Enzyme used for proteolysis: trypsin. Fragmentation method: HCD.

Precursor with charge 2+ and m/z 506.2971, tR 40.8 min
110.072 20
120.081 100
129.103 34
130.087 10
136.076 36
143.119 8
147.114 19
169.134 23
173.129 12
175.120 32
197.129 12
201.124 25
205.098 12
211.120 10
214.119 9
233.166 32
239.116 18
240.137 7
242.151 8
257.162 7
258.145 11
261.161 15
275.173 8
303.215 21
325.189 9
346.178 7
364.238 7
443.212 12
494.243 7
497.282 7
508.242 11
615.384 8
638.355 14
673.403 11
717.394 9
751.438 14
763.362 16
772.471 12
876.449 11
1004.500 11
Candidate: IFISYIQK
P(correct): 99%
Modified residues: none
Theoretical neutral mass: 1010.5801 Da
Precursor mass error: -0.4 ppm
Intensity explained: 53%
Backbone bonds with an ion: 4 of 7
Stretches of unproven order: I1-F2, S4-I6
What each peak is: 120.081 = immonium F; 129.103 = y1-H2O; 130.087 = y1-NH3; 136.076 = immonium Y; 147.114 = y1; 173.129 = int. IS-CO; 201.124 = int. IS; 233.166 = a2; 242.151 = int. IQ; 257.162 = y2-H2O; 258.145 = y2-NH3; 261.161 = b2; 275.173 = y2; 638.355 = y5; 751.438 = y6